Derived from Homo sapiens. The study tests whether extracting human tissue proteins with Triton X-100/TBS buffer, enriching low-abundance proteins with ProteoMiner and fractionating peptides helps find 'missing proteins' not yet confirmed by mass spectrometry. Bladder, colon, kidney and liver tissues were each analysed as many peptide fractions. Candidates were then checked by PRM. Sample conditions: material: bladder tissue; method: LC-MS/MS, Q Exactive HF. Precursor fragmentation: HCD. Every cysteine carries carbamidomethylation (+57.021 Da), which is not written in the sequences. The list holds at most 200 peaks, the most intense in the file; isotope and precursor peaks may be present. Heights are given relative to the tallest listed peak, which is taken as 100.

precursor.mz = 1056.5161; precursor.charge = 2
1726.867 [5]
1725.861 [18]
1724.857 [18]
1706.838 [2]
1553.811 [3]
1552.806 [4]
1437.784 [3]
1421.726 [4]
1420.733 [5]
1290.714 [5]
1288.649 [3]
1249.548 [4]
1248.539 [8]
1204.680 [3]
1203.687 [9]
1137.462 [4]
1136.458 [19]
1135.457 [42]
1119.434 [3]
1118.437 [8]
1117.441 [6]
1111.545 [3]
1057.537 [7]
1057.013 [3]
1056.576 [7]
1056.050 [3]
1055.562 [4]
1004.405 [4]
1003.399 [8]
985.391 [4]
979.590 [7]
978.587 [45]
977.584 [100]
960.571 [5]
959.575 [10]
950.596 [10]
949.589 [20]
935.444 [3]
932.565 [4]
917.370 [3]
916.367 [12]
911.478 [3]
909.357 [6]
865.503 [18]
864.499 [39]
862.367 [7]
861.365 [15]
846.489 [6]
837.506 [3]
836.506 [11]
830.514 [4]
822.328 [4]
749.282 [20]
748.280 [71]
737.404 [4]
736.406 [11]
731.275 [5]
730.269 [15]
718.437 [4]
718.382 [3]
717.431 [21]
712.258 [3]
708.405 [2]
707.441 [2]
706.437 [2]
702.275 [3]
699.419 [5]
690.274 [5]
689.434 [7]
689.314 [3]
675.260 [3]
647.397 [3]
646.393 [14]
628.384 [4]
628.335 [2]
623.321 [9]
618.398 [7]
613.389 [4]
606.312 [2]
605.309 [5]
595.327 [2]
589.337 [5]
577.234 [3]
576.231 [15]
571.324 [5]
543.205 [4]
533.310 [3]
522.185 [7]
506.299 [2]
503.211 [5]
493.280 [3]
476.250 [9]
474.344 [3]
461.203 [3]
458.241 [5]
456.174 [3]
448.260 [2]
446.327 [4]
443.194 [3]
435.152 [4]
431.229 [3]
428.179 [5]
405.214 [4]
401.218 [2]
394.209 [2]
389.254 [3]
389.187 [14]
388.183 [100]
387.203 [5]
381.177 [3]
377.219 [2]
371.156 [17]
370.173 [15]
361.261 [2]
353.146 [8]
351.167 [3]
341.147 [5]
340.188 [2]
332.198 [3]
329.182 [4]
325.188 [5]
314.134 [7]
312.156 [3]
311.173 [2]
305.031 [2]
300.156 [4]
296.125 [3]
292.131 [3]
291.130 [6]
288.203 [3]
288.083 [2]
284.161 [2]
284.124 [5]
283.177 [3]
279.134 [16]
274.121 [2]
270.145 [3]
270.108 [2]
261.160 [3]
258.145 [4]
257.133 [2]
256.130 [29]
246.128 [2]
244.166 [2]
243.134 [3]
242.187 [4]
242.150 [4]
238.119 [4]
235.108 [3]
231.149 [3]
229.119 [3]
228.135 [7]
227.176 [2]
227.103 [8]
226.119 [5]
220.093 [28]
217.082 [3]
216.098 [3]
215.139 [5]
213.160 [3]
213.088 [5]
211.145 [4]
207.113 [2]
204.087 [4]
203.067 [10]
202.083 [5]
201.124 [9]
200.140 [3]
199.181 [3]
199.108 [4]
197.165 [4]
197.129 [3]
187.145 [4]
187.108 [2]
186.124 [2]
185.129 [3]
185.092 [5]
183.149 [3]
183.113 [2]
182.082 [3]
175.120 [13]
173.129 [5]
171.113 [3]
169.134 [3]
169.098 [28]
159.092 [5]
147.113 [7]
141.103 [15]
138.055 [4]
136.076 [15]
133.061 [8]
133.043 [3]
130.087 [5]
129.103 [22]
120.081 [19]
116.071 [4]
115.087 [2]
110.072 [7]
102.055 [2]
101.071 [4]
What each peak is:
- imm(E), 102.055
- imm(F), 120.081
- y1, 133.061
- internal-PA-CO, 141.103
- internal-PA, 169.098
- internal-SL-CO, 173.129
- internal-SL-H2O, 183.113
- internal-LP-CO, 183.149
- internal-DP-CO, 185.092
- internal-LA, 185.129
- internal-PE-CO, 199.108
- internal-SL, 201.124
- y2-H2O, 202.083
- y2-NH3, 203.067
- internal-SF-CO, 207.113
- internal-LP, 211.145
- internal-DP, 213.088
- internal-ES, 217.082
- y2, 220.093
- internal-PE, 227.103
- internal-SF, 235.108
- internal-PAS-H2O, 238.119
- b2, 242.187
- internal-PAS, 256.130
- internal-PAS M+1, 257.133
- internal-GSL, 258.145
- internal-IF, 261.160
- internal-GDP, 270.108
- internal-FGS-H2O, 274.121
- internal-DPA, 284.124
- internal-DGD, 288.083
- y3, 291.130
- internal-FGS, 292.131
- internal-PES-H2O, 296.125
- internal-PES, 314.134
- internal-GSLA, 329.182
- internal-LAF, 332.198
- internal-LPE, 340.188
- internal-GDPA, 341.147
- a3, 361.261
- y4-H2O, 370.173
- y4-NH3, 371.156
- y4, 388.183
- y4 M+1, 389.187
- b3, 389.254
- internal-IFGS, 405.214
- internal-FDGD, 435.152
- internal-PESF, 461.203
- y5, 503.211
- b5, 533.310
- y6-NH3, 543.205
- internal-PESFD, 576.231
- internal-PESFD M+1, 577.234
- a6, 618.398
- b6-H2O, 628.384
- b6, 646.393
- b6 M+1, 647.397
- y7, 675.260
- a7, 689.434
- b7-H2O, 699.419
- b7, 717.431
- b7 M+1, 718.437
- y8, 822.328
- a8, 836.506
- a8 M+1, 837.506
- b8-H2O, 846.489
- b8, 864.499
- b8 M+1, 865.503
- y9, 909.357
- a9, 949.589
- a9 M+1, 950.596
- b9-H2O, 959.575
- b9-H2O M+1, 960.571
- b9, 977.584
- b9 M+1, 978.587
- b9 M+2, 979.590
- y11-H2O, 1117.441
- y11-NH3, 1118.437
- y11-NH3 M+1, 1119.434
- y11, 1135.457
- y11 M+1, 1136.458
- y11 M+2, 1137.462
- b11, 1203.687
- b11 M+1, 1204.680
- y12, 1248.539
- y12 M+1, 1249.548
- b12, 1290.714
- b13, 1437.784
- b14, 1552.806
- b14 M+1, 1553.811
- b16-H2O, 1706.838
- b16, 1724.857
- b16 M+1, 1725.861
- b16 M+2, 1726.867
Best hit: KIFGSLAFLPESFDGDPASN
Certainty: 0.99
Backbone bonds with an ion: 16 of 19
Protein match: Receptor tyrosine-protein kinase erbB-2 (ERBB2, P04626)
Protein positions: 369-388
Organism: Homo sapiens
Observed mass: 2111.018 Da
Residues whose order the peaks leave open: K1-I2, G4-S5, P10-E11